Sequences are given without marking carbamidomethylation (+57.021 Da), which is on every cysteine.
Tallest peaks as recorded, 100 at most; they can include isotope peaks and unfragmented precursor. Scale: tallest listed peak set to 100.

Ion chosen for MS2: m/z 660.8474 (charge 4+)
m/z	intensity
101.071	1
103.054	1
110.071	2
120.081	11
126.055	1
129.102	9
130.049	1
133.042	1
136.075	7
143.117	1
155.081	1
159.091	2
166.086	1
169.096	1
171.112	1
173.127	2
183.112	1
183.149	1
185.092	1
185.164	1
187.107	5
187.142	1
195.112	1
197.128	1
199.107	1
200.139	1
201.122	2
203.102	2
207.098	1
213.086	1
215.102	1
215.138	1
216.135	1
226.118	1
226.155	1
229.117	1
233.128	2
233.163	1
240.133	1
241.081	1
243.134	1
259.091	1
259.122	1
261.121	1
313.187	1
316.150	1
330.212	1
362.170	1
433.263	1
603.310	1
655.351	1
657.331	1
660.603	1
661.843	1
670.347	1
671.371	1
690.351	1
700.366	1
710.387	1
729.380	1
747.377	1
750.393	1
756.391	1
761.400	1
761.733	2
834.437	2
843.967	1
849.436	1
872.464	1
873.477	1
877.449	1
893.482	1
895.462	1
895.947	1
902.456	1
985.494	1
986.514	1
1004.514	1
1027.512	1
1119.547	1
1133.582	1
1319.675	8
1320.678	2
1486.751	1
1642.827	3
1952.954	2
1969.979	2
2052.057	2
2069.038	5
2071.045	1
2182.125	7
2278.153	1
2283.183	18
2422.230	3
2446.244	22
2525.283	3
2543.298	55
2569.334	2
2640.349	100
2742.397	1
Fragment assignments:
1969.979,y16
985.494,y16++
657.331,y16+++
2069.038,y17 +V
690.351,y17+++
2182.125,y18 +I
2283.183,y19 +T
761.733,y19+++
2446.244,y20 +Y
2543.298,y21 +P
195.112,b2 +PP
671.371,b6
834.437,b7 +Y
1642.827,y14-NH3
1952.954,y16-NH3
1133.582,y19-NH3++
2525.283,y21-H2O
1320.678,parent++
2640.349,parent
187.142,internal TI-CO
197.128,internal PV
215.138,internal TI
233.128,internal PY-CO
261.121,internal PY
362.170,internal PYT
120.081,imm(F)
133.042,imm(C(cam))
136.075,imm(Y)
ID: PPYTIVYFPVRGRCEAMRMLLA (probable, 90%)
Mods: only the fixed ones
Theoretical neutral mass: 2639.3539 Da
Precursor mass error: +2.5 ppm
Intensity explained: 76%
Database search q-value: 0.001
Protein match: Glutathione S-transferase P 1 (Gstp1, P19157)
Protein positions: 2-23
Species: Mus musculus
Measured neutral mass: 2639.360 Da

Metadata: In terms of species, the sample is from Mus musculus. Enzyme field: none; sample not digested. Instrument for these spectra: Q Exactive.